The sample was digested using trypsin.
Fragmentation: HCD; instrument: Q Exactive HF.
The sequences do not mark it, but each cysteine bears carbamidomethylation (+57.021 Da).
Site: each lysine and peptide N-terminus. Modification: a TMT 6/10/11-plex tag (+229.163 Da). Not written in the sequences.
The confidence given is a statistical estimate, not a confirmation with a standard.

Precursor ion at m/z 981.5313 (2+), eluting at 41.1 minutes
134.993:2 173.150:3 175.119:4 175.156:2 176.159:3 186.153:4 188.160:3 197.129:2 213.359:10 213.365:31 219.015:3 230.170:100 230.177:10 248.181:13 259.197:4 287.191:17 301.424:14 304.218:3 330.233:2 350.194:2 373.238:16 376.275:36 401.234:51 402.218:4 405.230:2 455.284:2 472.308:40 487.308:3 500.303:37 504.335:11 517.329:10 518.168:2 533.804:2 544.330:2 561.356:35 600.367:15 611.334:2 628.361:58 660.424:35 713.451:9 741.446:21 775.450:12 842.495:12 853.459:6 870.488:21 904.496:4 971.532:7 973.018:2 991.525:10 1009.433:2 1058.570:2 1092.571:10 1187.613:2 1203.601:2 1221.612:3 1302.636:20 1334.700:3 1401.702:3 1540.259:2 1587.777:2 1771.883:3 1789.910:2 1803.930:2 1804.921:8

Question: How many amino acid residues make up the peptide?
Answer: 14 residues.

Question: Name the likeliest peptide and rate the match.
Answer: GNVQLETSEDVGQK [0.99]

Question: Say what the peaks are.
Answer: 376.275 [y1]; 504.335 [y2]; 561.356 [y3]; 660.424 [y4]; 775.450 [y5]; 904.496 [y6]; 991.525 [y7]; 1092.571 [y8]; 1221.612 [y9]; 1334.700 [y10]; 287.191 [b1]; 401.234 [b2]; 500.303 [b3]; 628.361 [b4]; 741.446 [b5]; 870.488 [b6]; 971.532 [b7]; 1058.570 [b8]; 1187.613 [b9]; 1302.636 [b10]; 1401.702 [b11]; 487.308 [y2-17]; 544.330 [y3-17]; 1203.601 [y9-18]; 611.334 [b4-17]; 853.459 [b6-17]; 259.197 [a1]; 373.238 [a2]; 472.308 [a3]; 600.367 [a4]; 713.451 [a5]; 842.495 [a6]; 973.018 [precursor-17^2+]; 230.170 [intact tag]

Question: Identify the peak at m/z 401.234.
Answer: The ion at m/z 401.234 is b2, corresponding to the first 2 residues (GN), charge 1+.

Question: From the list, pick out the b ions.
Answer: b1, b2, b3, b4, b5, b6, b7, b8, b9, b10 and b11.

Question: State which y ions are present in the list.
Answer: y1, y2, y3, y4, y5, y6, y7, y8, y9 and y10.

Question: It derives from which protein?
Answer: Inositol-trisphosphate 3-kinase A (Itpka, Q8R071), residues 149 to 162.